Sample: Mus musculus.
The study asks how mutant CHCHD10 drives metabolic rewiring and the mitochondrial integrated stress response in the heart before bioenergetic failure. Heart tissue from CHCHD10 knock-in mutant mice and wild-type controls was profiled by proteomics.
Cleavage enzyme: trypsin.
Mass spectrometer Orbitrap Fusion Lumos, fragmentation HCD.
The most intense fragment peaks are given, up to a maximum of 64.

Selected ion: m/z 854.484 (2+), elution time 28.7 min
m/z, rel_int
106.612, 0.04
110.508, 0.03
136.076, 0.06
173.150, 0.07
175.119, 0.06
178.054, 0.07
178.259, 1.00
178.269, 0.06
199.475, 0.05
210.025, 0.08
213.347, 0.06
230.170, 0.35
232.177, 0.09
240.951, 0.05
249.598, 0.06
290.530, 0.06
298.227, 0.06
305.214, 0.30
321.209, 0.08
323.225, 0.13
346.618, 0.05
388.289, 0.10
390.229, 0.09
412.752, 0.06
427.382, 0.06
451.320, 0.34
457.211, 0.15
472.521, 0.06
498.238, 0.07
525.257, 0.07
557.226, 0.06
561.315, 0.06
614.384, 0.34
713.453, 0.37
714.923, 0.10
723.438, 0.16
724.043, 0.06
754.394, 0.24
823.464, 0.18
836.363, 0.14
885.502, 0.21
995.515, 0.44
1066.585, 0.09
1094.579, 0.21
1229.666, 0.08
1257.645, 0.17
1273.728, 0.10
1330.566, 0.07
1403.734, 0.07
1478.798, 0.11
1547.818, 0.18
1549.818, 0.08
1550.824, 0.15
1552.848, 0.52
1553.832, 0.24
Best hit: FDQK[TMTpro]GDVYK[TMTpro] 0.98
Modifications: a TMTpro tag on K4 and a TMTpro tag on K9
Molecular formula: C66[13C]14H124N14[15N]4O22
Calculated monoisotopic mass: 1706.9489 Da
Bonds covered: 5 of 8
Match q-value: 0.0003
Protein's organism: Mus musculus
Residues whose order the peaks leave open: F1-D2, Q3-K4, G5-D6
Assigned peaks: {"136.076": "imm. Y", "305.214": "whole tag", "451.320": "y1", "614.384": "y2", "713.453": "y3", "714.923": "y7-NH3++", "723.438": "y7++", "823.464": "b4", "885.502": "y5", "995.515": "b6", "1066.585": "a7", "1094.579": "b7", "1257.645": "b8"}